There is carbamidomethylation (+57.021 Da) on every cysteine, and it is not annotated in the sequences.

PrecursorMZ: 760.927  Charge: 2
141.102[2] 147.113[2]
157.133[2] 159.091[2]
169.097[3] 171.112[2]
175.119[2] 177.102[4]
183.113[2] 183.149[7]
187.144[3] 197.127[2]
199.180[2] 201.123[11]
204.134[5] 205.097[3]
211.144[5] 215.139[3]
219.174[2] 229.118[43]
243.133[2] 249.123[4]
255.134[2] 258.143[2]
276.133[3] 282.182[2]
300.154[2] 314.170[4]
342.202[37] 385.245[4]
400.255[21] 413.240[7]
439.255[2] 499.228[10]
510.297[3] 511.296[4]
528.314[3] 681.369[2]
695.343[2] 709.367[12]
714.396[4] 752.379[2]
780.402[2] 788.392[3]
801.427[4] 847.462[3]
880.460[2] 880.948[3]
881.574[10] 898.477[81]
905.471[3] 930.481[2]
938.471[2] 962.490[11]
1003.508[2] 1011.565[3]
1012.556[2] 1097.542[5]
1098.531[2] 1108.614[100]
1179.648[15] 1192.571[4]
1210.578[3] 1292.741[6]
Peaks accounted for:
141.10,internal AP-CO
147.11,y1
159.09,imm. W
169.10,internal AP
183.15,internal PL-CO
197.13,internal PV
201.12,a2
204.13,y2
211.14,internal PL
215.14,internal EL-CO
229.12,b2
243.13,internal EL
282.18,internal LAP
314.17,internal ELA
342.20,b3
385.25,a4
400.26,y4
413.24,b4
499.23,internal PSWQ
510.30,b5
528.31,y5
709.37,internal PLPSWQ
714.40,y6
801.43,y7
880.46,y8-H2O
898.48,y8
1011.57,y9
1108.61,y10
1179.65,y11
1292.74,y12
Sequence: VELAPLPSWQPVGK
Certainty: 0.99
Modifications: none | Chemical formula: C72H113N17O19 | Monoisotopic mass: 1519.8399 Da | Backbone bonds with an ion: 11 of 13 | Protein: Intercellular adhesion molecule 1 (ICAM1, P05362) | Species: Homo sapiens | Order not fixed by the main ion series: V1-E2, P11-V12

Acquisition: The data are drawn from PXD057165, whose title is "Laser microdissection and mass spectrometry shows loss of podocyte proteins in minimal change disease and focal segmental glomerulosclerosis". The sample was prepared from Homo sapiens. Proteolytic enzyme: trypsin. Data acquired on Q Exactive.